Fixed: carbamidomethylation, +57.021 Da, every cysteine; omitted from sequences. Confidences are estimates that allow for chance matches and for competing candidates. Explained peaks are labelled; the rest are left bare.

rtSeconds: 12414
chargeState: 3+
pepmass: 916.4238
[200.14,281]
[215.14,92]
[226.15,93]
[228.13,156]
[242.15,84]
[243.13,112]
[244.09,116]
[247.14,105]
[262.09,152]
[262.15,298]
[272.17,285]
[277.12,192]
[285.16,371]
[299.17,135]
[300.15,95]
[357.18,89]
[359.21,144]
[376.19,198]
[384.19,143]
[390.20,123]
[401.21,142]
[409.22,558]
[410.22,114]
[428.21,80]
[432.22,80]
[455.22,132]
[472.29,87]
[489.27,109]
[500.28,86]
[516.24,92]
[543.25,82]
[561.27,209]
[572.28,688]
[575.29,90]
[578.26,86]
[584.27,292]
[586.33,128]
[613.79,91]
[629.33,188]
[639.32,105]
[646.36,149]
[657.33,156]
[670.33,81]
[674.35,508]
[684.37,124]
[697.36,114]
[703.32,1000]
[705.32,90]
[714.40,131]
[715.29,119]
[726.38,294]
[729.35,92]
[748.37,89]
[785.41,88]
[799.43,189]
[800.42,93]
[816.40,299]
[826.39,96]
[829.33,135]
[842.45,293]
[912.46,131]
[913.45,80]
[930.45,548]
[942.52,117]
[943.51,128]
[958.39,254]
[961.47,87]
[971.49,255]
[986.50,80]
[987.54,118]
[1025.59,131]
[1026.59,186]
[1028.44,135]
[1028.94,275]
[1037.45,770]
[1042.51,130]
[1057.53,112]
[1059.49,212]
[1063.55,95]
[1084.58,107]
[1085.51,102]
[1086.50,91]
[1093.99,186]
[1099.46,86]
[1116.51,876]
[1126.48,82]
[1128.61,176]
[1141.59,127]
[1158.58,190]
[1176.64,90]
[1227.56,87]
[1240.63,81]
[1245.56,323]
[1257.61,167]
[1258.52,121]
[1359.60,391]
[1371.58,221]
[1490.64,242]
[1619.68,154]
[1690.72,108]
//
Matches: unidentified

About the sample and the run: Cleaved with trypsin. Mass spectrometer Q Exactive, fragmentation HCD.